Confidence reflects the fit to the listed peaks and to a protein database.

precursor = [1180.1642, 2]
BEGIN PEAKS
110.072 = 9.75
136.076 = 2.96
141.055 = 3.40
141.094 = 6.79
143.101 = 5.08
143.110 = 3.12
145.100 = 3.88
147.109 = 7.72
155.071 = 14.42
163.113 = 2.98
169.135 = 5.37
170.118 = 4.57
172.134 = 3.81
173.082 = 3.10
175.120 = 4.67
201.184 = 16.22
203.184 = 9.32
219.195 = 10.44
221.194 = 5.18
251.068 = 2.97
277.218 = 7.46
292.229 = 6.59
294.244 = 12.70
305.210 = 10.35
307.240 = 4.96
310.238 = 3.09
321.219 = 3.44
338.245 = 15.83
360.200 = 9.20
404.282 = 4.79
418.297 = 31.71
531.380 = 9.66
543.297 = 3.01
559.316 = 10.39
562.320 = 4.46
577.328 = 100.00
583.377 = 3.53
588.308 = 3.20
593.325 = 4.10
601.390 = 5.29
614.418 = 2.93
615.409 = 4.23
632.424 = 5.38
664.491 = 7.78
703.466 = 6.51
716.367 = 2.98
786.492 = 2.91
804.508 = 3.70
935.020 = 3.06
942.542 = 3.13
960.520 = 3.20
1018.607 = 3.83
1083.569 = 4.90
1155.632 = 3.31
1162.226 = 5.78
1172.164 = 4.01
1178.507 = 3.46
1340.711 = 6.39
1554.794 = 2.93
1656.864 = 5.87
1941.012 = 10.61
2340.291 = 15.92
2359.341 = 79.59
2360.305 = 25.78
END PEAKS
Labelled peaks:
  175.120 y1
  360.200 y3
  588.308 y5
  716.367 y6
  942.542 y8
  1155.632 y10
  1340.711 y12
  1554.794 y14
  1941.012 y18
  418.297 b1
  531.380 b2
  632.424 b3
  703.466 b4
  804.508 b5
  1018.607 b7
  614.418 b3-18
  786.492 b5-18
  305.210 tag ion
What it could be:
  (+304.21)-ILTATVDNANVLLQIDNAR isolated at M+1 (0.99)
Monoisotopic mass: 2357.3221 Da; Share of listed intensity explained: 21%; Bond coverage: 12 of 18; From protein: Keratin, type I cytoskeletal 14 (KRT14, P02533); Position in protein: 176-194; Measured neutral mass: 2358.314 Da (M+1 peak); Stretches of unproven order: V6-D7, N8-A9, N10-V11, I15-D16, N17-A18

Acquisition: In terms of species, the sample is from Homo sapiens. The peptides result from digestion with trypsin. The instrument was Q Exactive. Multiply charged fragments may be listed at their singly charged m/z, since the data were charge-deconvoluted.